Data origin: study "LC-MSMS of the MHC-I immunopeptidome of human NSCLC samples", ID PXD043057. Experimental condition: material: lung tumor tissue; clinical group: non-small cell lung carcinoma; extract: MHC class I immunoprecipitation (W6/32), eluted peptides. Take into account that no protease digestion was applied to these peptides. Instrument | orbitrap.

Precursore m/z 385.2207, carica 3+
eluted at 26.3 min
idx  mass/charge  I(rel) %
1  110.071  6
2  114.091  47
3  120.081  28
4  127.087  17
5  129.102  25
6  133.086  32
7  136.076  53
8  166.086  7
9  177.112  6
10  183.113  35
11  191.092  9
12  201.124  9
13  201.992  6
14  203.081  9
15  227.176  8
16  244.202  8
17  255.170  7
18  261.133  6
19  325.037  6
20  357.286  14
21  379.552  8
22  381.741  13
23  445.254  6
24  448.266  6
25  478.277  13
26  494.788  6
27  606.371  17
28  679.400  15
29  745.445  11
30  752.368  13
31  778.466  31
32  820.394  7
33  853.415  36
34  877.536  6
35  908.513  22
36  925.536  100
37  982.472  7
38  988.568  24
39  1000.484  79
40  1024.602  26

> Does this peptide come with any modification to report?
No, none.

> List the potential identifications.
* EVYRKGRVF | 99%

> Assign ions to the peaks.
120.081 is immonium F | 136.076 is immonium Y | 166.086 is y1 | 201.124 is a2 | 381.741 is y6++ | 445.254 is b7++ | 448.266 is int(YRK) | 478.277 is y4 | 494.788 is b8++ | 606.371 is y5 | 745.445 is y6-NH3 | 908.513 is y7-NH3 | 925.536 is y7 | 988.568 is b8 | 1024.602 is y8

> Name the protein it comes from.
ATP-dependent 6-phosphofructokinase, liver type (PFKL, P17858), residues 692 to 700.

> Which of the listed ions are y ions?
y1, y4, y5, y6, y7 and y8.

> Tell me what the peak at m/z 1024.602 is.
Ion y8 is the peak at m/z 1024.602: the last 8 residues (VYRKGRVF), charge 1+.